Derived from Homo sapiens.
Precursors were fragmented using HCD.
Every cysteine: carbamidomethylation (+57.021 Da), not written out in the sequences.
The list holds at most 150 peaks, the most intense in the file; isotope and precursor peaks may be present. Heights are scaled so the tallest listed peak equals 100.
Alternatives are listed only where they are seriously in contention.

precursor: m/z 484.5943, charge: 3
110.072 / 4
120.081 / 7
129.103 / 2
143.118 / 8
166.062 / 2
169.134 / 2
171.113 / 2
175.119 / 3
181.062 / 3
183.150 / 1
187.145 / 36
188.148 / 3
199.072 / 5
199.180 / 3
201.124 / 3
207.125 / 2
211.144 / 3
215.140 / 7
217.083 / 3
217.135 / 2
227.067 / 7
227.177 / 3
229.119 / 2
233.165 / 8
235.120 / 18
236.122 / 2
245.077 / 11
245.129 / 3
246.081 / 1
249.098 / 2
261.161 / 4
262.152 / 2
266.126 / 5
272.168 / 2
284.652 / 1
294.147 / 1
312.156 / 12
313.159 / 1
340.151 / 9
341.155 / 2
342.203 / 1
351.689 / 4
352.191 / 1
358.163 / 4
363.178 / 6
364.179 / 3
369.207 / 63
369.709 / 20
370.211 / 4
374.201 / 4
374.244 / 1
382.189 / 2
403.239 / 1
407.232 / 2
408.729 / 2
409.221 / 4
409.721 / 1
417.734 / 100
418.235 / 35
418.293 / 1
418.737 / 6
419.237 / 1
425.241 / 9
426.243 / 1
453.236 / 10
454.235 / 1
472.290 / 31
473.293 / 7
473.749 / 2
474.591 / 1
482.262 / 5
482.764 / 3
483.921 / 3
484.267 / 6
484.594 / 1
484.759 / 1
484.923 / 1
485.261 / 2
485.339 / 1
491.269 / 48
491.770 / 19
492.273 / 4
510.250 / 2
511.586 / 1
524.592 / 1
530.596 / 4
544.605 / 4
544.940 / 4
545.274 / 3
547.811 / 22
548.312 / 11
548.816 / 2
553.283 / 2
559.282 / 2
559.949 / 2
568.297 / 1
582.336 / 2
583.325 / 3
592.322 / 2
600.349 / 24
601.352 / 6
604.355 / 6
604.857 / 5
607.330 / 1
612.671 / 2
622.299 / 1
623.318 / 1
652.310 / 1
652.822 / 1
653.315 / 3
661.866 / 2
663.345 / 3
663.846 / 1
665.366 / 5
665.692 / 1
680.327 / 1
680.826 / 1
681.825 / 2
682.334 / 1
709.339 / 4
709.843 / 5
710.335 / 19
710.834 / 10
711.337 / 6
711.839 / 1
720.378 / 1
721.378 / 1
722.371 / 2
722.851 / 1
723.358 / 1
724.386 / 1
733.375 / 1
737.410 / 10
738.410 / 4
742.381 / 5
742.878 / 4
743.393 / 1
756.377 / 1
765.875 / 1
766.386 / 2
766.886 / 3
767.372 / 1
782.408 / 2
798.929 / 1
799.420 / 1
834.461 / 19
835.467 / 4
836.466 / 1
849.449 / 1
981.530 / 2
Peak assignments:
175.119  y1 +R
262.152  y2 +S
472.290  y4 +PL
600.349  y5 +Q
737.410  y6 +H
369.207  y6²⁺
834.461  y7 +P
417.734  y7²⁺
981.530  y8 +F
491.269  y8²⁺
547.811  y9²⁺ +L
604.355  y10²⁺ +I
403.239  y10³⁺
661.866  y11²⁺ +D
245.077  b2 +ED
358.163  b3 +I
582.336  y5-H2O
583.325  y5-NH3
720.378  y6-NH3
408.729  y7-H2O²⁺
409.221  y7-NH3²⁺
482.262  y8-H2O²⁺
227.067  b2-H2O
340.151  b3-H2O
453.236  b4-H2O
217.083  a2
484.594  parent³⁺
183.150  internal PL-CO
199.180  internal IL-CO
201.124  internal LS
207.125  internal PH-CO
211.144  internal PL
217.135  internal FP-CO
227.177  internal IL
229.119  internal DI
233.165  internal LF-CO
235.120  internal PH
245.129  internal FP
261.161  internal LF
266.126  internal HQ
342.203  internal DIL
363.178  internal PHQ
374.244  internal ILF
382.189  internal FPH
510.250  internal FPHQ
110.072  imm(H)
120.081  imm(F)
236.122  internal PH iso1
246.081  b2 iso1
341.155  b3-H2O iso1
364.179  internal PHQ iso1
369.709  y6²⁺ iso1
370.211  y6²⁺ iso2
409.721  y7-NH3²⁺ iso1
418.235  y7²⁺ iso1
418.737  y7²⁺ iso2
419.237  y7²⁺ iso3
454.235  b4-H2O iso1
473.293  y4 iso1
482.764  y8-H2O²⁺ iso1
491.770  y8²⁺ iso1
492.273  y8²⁺ iso2
548.312  y9²⁺ iso1
548.816  y9²⁺ iso2
601.352  y5 iso1
604.857  y10²⁺ iso1
738.410  y6 iso1
835.467  y7 iso1
836.466  y7 iso2
Proposed sequence: EDILFPHQPLSR
Certainty: confident
PTMs: none; Elemental formula: C66H102N18O19; Theoretical neutral mass: 1450.7569 Da; Matched intensity: 71%; Backbone bonds with an ion: 10 of 11; Source protein: WD repeat-containing protein 20 (WDR20, Q8TBZ3); Protein positions: 385-396; Protein's organism: Homo sapiens; Residues whose order the peaks leave open: P9-L10